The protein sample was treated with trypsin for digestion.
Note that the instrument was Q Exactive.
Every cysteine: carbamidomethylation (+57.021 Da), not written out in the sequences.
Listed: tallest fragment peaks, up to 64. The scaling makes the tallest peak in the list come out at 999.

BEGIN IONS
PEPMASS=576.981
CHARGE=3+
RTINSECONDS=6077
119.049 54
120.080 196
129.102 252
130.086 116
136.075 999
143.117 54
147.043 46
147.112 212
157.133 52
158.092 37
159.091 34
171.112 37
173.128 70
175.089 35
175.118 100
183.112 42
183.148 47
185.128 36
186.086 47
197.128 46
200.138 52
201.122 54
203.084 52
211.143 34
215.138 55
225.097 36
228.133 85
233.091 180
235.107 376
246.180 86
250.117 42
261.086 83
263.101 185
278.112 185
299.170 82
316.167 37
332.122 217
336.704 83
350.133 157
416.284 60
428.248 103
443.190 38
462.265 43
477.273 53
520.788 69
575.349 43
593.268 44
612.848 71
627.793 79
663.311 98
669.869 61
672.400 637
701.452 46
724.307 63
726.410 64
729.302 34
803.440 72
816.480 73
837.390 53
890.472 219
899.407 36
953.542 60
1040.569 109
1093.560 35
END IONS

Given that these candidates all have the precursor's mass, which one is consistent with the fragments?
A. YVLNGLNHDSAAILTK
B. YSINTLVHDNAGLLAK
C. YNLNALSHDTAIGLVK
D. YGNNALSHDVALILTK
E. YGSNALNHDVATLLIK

Candidate C. Matched fragment ions of the b and y series: 1 for A, 1 for B, 13 for C, 1 for D and 1 for E.

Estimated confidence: 0.99
Fragment ions: y(1) 147.112, y(2) 246.180, y(4) 416.284, y(7) 701.452, y(8) 816.480, y(9) 953.542, y(9) 2+ 477.273, y(10) 1040.569, y(10) 2+ 520.788, y(12) 2+ 612.848, y(13) 2+ 669.869, y(14) 2+ 726.410, b(2) 278.112, y(1)-H2O 129.102, y(1)-NH3 130.086, b(2)-NH3 261.086, a(2) 250.117, internal-LNA 299.170, imm Y 136.075